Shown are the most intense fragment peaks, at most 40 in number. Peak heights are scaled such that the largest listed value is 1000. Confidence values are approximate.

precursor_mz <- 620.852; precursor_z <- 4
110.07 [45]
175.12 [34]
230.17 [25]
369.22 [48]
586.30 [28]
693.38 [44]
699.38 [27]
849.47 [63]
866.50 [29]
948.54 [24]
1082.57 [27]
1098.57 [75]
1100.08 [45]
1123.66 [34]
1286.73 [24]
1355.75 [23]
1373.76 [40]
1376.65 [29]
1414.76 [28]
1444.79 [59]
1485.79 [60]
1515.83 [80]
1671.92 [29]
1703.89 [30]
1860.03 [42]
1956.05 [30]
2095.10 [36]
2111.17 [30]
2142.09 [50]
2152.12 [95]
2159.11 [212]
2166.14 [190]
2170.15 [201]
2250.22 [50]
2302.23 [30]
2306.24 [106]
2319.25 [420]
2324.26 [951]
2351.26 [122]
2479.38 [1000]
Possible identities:
* [TMTpro]-EK[TMTpro]EAGYSAAVGVGQRPPR | very high
Elemental formula: C96[13C]14H180N28[15N]4O32
Calculated mass: 2479.3793 Da
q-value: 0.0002
Protein: IQ motif and Sec7 domain ArfGEF 2 (Iqsec2, A0A8I6GKX8)
Location: 183-200
Order not fixed by the main ion series: E1-E3, V12-R15
Matched peaks:
175.12,y1
369.22,y3
693.38,y6-NH3
849.47,y8-NH3
866.50,y8
948.54,y9-NH3
1123.66,b5
1286.73,b6
1355.75,b7-H2O
1373.76,b7
1414.76,y14
1444.79,b8
1485.79,y15
1515.83,b9
1671.92,b11

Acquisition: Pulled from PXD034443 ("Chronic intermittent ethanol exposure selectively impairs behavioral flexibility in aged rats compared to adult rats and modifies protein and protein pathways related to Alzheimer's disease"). Organism: Rattus norvegicus. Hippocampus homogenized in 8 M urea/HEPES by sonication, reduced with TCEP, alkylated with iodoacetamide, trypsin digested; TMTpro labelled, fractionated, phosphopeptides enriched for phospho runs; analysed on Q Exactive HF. Sample conditions: material: hippocampus; time: young adult (8 weeks old at start); tmt mix: ethanol gavage and water gavage rats; fraction: 3. Proteins were digested with trypsin. Spectra were acquired on Q Exactive HF.